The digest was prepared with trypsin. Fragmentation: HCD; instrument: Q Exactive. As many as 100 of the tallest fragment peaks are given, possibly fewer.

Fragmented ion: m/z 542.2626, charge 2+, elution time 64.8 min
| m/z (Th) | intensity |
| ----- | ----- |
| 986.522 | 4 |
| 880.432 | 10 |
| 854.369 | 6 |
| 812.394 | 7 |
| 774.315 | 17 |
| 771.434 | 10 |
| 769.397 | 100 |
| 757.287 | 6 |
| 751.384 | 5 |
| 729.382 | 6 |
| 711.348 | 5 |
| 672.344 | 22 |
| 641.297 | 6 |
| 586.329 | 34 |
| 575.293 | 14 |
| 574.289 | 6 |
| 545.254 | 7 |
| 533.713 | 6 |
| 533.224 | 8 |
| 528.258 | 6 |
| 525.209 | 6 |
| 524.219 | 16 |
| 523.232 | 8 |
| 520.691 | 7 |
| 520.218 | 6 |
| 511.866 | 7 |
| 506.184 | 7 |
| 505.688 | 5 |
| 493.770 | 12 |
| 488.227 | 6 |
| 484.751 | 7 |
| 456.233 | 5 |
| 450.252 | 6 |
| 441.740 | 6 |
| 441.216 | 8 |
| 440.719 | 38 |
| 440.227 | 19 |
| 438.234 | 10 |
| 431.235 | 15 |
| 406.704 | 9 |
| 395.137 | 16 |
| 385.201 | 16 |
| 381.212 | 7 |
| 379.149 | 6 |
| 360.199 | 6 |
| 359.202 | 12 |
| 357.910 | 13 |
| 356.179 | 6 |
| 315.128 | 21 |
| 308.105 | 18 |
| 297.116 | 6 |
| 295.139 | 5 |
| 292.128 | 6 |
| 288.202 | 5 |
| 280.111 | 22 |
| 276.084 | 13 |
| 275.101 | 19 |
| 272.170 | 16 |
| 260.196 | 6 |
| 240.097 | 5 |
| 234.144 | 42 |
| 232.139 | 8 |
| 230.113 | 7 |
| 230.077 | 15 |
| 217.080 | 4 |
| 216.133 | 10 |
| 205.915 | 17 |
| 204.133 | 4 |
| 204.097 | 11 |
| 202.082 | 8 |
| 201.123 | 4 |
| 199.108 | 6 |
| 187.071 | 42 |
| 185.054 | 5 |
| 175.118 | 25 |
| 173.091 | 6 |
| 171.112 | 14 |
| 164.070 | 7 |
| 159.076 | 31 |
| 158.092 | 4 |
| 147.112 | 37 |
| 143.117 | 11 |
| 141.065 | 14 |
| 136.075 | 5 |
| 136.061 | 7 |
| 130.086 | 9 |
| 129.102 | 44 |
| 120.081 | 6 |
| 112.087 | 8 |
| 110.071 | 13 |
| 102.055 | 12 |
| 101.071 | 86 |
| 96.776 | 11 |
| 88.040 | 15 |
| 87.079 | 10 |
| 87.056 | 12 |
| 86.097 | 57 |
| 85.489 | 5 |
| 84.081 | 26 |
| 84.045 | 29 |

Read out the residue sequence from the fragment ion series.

The 2+ precursor ion, m/z 542.2626, has neutral mass 1082.511 Da.

Start at 19.018 (water plus a proton) and follow the y series from the C-terminus:
y1 147.112: +128.094 = K
y2 234.144: +87.032 = S
y3 381.212: +147.068 = F
y4 438.234: +57.022 = G
y5 575.293: +137.059 = H
y6 672.344: +97.051 = P
y7 769.397: +97.053 = P
Spacing between the final y ion and MH+: 314.12 = tentatively Q + W, order unknown

In the b series, reading runs from the N-terminus and begins at a proton (1.007):
b? 187.071: +186.064 = tentatively W, or A + D, or E + G, order unknown
b? 315.128: +128.057 = Q

Sequence with mass gaps: [186.064 Da]QPPHGFSK.

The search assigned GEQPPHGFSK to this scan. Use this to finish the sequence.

- GE: calculated 186.064, observed 186.064
Its calculated mass is 1082.515 Da, and the precursor gives 1082.511.

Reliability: very strong
Peak labels: 769.40 is y7, 101.07 is Imm-Q, 129.10 is y1-H2O, 234.14 is y2, 187.07 is b2, 440.72 is y8-NH3++, 147.11 is y1, 159.08 is a2, 84.05 is Imm-E-H2O, 84.08 is Imm-K-NH3, 672.34 is y6, 315.13 is b3, 440.23 is y8-H2O++, 385.20 is y7++, 575.29 is y5, 110.07 is Imm-H, 102.06 is Imm-E, 216.13 is y2-H2O, 438.23 is y4, 880.43 is y8-NH3, 130.09 is y1-NH3, 381.21 is y3, 297.12 is b3-H2O, 292.13 is int. GFS, 120.08 is Imm-F, 751.38 is y7-H2O